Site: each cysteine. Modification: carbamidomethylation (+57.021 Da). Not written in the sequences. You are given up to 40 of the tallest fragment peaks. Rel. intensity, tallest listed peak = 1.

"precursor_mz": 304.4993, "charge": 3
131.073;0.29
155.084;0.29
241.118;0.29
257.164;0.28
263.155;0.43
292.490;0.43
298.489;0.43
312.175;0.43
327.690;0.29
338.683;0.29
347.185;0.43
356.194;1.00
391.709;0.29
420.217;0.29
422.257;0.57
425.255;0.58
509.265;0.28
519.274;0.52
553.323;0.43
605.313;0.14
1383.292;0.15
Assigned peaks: 312.175 (y2), 425.255 (y3), 553.323 (y4), 327.690 (y5++), 356.194 (y6++), 391.709 (y7++), 347.185 (y6-H2O++), 298.489 (precursor-H2O+++)
Proposed sequence: EAGTQLHR [secure, 99%]
Modified residues: none | Formula: C37H62N14O13 | Precursor error: +15.3 ppm | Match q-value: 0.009 | Order not shown by the fragments: H7-R8

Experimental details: The digestion used trypsin.